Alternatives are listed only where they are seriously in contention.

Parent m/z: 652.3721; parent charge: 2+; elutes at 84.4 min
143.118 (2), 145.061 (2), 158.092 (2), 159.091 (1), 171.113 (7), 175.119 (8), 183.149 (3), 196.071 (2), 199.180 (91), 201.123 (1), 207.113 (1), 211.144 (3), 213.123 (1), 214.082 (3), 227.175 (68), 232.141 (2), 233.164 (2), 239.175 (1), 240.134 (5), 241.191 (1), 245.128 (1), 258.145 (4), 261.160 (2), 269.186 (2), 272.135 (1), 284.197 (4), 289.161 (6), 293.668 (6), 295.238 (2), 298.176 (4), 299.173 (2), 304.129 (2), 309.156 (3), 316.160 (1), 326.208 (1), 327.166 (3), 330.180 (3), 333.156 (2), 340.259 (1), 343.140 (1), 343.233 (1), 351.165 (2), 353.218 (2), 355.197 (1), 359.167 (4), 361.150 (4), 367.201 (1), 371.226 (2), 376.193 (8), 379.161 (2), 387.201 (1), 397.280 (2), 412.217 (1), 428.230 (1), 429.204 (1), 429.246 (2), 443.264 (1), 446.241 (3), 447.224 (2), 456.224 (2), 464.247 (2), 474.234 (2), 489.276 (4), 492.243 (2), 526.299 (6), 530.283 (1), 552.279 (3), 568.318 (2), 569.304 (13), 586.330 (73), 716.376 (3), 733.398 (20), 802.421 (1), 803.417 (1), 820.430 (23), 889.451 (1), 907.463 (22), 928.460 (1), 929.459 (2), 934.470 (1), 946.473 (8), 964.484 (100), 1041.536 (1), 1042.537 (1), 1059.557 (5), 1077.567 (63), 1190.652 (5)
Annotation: 175.12 [y1+ +R], 232.14 [y2+ +G], 289.16 [y3+ +G], 376.19 [y4+ +S], 489.28 [y5+ +L], 586.33 [y6+ +P], 293.67 [y6++], 733.40 [y7+ +F], 367.20 [y7++], 820.43 [y8+ +S], 907.46 [y9+ +S], 964.48 [y10+ +G], 1077.57 [y11+ +I], 1190.65 [y12+ +L], 227.18 [b2+ +IL], 340.26 [b3+ +I], 397.28 [b4+ +G], 158.09 [y1-NH3+], 272.14 [y3-NH3+], 359.17 [y4-NH3+], 568.32 [y6-H2O+], 569.30 [y6-NH3+], 716.38 [y7-NH3+], 802.42 [y8-H2O+], 889.45 [y9-H2O+], 946.47 [y10-H2O+], 474.23 [y10-NH3++], 1059.56 [y11-H2O+], 530.28 [y11-H2O++], 199.18 [a2+], 143.12 [int IG-CO], 145.06 [int GS], 171.11 [int IG], 183.15 [int PL-CO], 201.12 [int LS], 211.14 [int PL], 240.13 [int IGS-H2O], 245.13 [int FP], 258.15 [int IGS], 284.20 [int LIG], 298.18 [int PLS], 355.20 [int PLSG], 371.23 [int LIGS], 379.16 [int GSSF], 412.22 [int PLSGG]
Peptide call: ILIGSSFPLSGGR
Est. probability: 99%
PTMs: none | Monoisotopic mass: 1302.7296 Da | Precursor error: +0.0 ppm | Matched intensity: 88% | Bond coverage: 12 of 12 | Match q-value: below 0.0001 | From protein: Peptidyl arginine deiminase 2 (PADI2, F6ZCA4) | Location: 429-441 | Taxon: Equus caballus | Precursor neutral mass: 1302.730 Da | Order not fixed by the main ion series: none

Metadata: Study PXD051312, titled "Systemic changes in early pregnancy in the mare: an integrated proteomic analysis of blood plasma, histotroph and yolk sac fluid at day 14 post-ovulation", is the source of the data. The sample derives from Equus caballus. Protease used: trypsin. MS/MS fragmentation: HCD.